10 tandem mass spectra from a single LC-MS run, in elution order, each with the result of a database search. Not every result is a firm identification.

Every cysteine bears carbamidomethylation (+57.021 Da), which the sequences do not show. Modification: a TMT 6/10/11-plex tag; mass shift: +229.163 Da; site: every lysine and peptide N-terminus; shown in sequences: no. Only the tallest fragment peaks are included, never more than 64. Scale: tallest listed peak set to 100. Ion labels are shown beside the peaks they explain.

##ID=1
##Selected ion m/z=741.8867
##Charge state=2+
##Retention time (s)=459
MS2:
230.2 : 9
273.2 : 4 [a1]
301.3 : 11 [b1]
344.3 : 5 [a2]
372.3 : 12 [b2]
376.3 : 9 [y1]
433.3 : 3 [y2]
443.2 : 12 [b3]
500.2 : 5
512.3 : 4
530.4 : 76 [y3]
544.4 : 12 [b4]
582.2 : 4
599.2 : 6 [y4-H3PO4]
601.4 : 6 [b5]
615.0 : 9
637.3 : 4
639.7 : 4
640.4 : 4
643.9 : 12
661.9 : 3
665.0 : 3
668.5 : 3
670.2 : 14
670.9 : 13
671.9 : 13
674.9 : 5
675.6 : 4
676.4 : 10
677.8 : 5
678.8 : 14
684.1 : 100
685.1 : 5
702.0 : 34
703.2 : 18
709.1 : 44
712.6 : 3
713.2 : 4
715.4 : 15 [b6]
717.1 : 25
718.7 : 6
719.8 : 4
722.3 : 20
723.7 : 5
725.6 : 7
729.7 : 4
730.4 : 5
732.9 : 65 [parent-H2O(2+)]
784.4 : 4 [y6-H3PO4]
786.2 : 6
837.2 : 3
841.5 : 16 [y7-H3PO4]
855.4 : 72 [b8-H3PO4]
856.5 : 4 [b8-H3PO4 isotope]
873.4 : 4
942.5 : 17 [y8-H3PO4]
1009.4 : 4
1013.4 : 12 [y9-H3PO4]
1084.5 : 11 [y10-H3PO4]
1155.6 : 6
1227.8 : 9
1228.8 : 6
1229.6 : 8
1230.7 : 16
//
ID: AAATGNAS(+79.97)PGK (confident, 99%)
Molecular formula: C54[13C]8H106N15[15N]2O22P | Error: -3.8 ppm | Share of listed intensity explained: 43% | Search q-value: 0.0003

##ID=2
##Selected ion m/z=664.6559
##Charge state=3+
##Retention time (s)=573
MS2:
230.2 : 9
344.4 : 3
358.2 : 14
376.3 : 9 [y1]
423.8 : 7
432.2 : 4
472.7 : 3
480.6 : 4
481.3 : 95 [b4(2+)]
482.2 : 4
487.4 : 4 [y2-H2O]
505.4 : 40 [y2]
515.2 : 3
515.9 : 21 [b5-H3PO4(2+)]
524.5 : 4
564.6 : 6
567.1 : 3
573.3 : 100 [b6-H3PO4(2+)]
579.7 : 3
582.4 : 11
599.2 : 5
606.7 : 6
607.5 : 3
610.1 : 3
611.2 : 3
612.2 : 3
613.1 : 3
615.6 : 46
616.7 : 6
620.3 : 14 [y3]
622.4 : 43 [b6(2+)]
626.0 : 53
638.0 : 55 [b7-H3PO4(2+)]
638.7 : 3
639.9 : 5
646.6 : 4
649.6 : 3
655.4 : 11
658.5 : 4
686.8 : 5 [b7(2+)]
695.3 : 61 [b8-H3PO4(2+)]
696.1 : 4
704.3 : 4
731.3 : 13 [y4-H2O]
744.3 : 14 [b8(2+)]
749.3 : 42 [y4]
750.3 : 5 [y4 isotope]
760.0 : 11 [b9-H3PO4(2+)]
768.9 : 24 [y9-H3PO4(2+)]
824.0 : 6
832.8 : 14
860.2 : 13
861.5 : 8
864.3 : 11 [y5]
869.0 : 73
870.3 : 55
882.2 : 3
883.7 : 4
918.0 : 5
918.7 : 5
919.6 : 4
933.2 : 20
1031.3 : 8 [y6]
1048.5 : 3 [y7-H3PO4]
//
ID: QKMDS(+79.97)DEDEK (confident, 99%)
Molecular formula: C71[13C]12H138N16[15N]3O32PS | Error: -3.4 ppm | Share of listed intensity explained: 56% | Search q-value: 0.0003

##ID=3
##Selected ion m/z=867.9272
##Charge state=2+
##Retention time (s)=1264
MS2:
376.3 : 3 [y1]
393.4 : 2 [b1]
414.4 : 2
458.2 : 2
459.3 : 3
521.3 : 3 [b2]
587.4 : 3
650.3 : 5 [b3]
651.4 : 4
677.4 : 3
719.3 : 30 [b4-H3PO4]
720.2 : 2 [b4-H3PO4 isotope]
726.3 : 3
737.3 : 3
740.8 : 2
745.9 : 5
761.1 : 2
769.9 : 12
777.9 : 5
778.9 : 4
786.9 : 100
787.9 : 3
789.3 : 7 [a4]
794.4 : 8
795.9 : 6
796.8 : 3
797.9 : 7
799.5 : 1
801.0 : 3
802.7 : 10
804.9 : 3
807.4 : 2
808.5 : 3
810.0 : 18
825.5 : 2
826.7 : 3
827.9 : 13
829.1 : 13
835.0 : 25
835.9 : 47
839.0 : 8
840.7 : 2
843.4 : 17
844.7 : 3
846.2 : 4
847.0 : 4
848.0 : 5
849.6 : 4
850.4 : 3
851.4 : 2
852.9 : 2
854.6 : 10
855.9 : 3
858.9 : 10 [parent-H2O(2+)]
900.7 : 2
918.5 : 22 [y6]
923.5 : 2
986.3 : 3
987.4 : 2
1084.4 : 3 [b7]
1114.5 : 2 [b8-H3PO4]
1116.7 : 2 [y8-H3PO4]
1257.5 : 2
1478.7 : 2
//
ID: YQES(+79.97)PGIQM(+15.99)K (probable, 90%)
Molecular formula: C67[13C]8H122N15[15N]2O25PS | Error: -3.8 ppm | Share of listed intensity explained: 18% | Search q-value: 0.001

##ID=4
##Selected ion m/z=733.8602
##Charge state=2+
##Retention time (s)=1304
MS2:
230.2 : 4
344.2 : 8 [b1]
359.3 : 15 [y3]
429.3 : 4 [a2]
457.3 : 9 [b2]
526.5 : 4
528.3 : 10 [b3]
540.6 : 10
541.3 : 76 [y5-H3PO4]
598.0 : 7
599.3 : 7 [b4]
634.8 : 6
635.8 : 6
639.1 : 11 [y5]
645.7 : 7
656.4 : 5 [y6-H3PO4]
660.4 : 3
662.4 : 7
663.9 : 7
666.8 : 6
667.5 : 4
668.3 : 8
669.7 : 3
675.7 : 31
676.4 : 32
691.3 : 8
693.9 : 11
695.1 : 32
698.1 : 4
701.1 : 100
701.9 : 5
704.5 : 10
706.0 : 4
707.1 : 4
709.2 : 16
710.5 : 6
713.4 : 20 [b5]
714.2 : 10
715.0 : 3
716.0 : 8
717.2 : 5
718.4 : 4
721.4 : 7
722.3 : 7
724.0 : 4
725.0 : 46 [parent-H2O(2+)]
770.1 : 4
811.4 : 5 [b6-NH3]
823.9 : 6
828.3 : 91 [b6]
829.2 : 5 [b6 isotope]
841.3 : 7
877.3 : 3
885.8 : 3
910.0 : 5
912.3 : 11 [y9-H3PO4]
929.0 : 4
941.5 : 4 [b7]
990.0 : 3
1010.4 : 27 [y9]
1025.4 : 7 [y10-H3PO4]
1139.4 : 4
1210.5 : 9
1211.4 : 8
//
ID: NLAANDLS(+79.97)PSR (confident, 99%)
Molecular formula: C55[13C]4H101N17[15N]O23P | Error: -4.8 ppm | Share of listed intensity explained: 45%

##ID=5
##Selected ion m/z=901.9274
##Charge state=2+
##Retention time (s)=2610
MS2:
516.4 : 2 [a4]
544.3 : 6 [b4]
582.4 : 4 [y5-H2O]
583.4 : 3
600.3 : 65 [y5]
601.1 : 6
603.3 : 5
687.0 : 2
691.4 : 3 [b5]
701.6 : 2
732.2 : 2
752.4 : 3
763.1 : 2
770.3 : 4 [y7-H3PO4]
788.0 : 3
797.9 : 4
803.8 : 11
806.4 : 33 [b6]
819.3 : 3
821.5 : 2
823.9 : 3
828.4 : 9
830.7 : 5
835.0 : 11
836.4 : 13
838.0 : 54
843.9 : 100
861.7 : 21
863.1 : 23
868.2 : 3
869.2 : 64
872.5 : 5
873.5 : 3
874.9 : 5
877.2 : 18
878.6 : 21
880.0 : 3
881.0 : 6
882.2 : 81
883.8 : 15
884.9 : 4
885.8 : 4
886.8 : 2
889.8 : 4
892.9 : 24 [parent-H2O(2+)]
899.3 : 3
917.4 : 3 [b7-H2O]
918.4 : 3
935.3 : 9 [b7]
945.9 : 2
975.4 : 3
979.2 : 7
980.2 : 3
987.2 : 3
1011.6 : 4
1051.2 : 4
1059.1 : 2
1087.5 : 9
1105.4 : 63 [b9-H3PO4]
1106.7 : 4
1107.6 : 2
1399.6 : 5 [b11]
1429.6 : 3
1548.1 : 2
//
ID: GSGIFDES(+79.97)TPVQTR (possible, 55%) / GSGIFDEST(+79.97)PVQTR (possible, 40%)

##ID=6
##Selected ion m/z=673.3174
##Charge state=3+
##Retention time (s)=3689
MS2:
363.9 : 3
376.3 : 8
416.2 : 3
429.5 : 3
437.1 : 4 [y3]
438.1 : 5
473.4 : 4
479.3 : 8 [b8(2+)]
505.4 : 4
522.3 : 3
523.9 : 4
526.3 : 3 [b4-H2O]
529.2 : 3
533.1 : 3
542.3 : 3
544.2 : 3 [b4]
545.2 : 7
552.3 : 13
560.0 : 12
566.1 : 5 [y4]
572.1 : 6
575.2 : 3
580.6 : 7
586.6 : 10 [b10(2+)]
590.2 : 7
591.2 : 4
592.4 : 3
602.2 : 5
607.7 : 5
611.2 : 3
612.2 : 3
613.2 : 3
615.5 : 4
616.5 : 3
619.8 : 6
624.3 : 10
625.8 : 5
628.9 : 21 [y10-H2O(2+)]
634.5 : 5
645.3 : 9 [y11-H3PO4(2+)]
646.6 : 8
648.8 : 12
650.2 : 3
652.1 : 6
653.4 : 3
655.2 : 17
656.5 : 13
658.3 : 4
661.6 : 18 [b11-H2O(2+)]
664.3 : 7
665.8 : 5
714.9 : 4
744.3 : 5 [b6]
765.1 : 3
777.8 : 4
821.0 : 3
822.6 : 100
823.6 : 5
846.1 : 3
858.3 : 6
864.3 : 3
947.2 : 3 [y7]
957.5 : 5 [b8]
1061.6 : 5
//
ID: GASVSINVNTS(+79.97)LEDM(+15.99)R (probable, 85%) / GASVSINVNT(+79.97)SLEDM(+15.99)R (unlikely, 10%)
Molecular formula: C76[13C]4H138N22[15N]O33PS | Error: -4.3 ppm | Share of listed intensity explained: 20% | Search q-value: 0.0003

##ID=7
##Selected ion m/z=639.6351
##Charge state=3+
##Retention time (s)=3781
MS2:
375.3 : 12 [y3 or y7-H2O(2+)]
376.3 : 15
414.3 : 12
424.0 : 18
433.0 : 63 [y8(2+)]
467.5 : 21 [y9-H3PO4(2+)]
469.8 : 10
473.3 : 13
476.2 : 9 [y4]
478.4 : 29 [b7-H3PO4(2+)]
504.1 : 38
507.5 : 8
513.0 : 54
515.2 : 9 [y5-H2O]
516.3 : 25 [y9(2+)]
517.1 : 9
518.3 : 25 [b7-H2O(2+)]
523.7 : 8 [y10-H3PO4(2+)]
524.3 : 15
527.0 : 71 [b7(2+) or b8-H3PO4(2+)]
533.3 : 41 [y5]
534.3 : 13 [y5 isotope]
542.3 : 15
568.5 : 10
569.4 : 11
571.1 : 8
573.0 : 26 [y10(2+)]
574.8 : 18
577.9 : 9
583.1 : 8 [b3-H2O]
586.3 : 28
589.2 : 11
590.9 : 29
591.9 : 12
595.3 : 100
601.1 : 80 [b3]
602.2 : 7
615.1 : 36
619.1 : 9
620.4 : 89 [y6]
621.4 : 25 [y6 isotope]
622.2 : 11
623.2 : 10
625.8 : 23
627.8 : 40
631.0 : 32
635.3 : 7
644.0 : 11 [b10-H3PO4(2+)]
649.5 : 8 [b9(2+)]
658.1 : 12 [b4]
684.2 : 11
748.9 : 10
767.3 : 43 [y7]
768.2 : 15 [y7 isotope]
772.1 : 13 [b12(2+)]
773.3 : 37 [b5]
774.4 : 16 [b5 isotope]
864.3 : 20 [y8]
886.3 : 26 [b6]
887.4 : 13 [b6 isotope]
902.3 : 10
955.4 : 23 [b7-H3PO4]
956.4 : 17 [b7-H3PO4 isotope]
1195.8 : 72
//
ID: QENGDLS(+79.97)PFSGTSLR (confident, 99%)
Molecular formula: C75[13C]4H127N21[15N]O31P | Error: -2.3 ppm | Share of listed intensity explained: 53% | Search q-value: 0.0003

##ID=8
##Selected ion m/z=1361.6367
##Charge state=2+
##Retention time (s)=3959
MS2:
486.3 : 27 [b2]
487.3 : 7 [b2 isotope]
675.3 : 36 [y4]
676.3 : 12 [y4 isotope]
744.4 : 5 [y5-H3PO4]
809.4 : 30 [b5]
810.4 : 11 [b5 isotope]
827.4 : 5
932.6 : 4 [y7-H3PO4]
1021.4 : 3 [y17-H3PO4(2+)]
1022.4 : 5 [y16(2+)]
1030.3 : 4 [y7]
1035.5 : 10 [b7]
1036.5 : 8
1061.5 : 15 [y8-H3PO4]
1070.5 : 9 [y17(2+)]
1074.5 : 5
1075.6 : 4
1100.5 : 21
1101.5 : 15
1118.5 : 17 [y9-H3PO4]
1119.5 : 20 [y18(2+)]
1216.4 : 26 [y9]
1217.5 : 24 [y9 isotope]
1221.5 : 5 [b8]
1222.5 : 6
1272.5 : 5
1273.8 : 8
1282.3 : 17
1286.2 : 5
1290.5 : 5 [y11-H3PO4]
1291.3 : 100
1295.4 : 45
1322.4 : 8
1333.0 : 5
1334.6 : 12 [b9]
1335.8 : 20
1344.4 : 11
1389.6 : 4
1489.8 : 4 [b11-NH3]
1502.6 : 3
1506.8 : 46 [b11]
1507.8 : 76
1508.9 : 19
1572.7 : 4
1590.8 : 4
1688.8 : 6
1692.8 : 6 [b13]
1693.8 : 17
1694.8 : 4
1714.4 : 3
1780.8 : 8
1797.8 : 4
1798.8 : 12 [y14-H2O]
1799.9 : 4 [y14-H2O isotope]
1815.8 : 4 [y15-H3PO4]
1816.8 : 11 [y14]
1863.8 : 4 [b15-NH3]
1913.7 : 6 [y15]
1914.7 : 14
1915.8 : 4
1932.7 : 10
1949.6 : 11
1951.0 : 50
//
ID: QQPPEPEWIGDGESTS(+79.97)PSDK (probable, 90%)
Molecular formula: C109[13C]8H179N26[15N]2O44P | Error: +0.4 ppm | Share of listed intensity explained: 42%

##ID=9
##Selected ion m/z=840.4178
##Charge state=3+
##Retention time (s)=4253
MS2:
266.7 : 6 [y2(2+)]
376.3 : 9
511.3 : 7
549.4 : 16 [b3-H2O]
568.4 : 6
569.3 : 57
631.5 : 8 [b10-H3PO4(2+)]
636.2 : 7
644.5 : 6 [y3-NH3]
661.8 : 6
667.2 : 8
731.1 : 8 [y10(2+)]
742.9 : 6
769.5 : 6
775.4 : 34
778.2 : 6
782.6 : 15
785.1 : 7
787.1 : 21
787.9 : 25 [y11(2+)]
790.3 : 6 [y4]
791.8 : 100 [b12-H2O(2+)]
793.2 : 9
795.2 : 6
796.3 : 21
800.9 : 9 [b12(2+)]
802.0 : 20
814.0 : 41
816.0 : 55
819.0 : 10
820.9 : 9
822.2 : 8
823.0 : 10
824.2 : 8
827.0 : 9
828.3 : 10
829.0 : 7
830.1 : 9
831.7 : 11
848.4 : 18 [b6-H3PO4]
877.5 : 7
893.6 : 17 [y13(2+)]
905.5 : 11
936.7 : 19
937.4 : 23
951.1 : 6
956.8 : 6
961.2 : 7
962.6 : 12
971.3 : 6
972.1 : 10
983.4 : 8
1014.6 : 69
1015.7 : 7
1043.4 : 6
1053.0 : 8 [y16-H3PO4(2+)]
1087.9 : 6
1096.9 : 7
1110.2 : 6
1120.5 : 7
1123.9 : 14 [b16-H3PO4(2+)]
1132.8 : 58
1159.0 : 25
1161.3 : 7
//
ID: SYSS(+79.97)PDITQAIQEEEKR (possible, 45%) / SYS(+79.97)SPDITQAIQEEEKR (unlikely, 35%) / S(+79.97)YSSPDITQAIQEEEKR (unlikely, 10%)

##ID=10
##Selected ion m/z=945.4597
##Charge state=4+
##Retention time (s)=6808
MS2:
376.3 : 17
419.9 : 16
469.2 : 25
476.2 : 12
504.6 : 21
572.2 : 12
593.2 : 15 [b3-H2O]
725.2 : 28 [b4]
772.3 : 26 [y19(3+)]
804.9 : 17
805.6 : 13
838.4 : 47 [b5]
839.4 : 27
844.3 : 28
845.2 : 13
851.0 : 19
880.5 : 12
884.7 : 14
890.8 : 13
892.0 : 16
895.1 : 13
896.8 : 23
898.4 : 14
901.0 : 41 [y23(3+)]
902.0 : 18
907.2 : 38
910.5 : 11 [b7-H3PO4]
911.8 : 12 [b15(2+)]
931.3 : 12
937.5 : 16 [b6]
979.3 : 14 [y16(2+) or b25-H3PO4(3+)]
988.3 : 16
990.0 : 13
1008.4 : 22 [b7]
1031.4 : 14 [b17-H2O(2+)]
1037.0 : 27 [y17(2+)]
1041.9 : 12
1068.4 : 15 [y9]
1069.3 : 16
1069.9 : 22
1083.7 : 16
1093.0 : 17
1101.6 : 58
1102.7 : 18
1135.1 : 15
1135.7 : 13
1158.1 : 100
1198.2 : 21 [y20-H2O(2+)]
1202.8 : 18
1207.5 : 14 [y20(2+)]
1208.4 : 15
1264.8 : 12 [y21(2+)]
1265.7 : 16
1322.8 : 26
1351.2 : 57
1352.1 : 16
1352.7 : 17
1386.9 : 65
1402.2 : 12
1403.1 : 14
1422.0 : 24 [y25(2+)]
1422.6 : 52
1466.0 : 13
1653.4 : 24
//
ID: S(+79.97)LTNLVAAGDDVLEDQEILMHHPPQVDELDR (possible, 60%) / SLT(+79.97)NLVAAGDDVLEDQEILMHHPPQVDELDR (unlikely, 30%)

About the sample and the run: Source species: Homo sapiens. The sample: strain: HEK293T; material: cells; extract: phosphopeptide enrichment (Fe-NTA); fraction: 4. Peptides were generated by digestion with trypsin. Instrument: Orbitrap Fusion Lumos, CID. The fragment scans are low resolution (about ±0.5 m/z).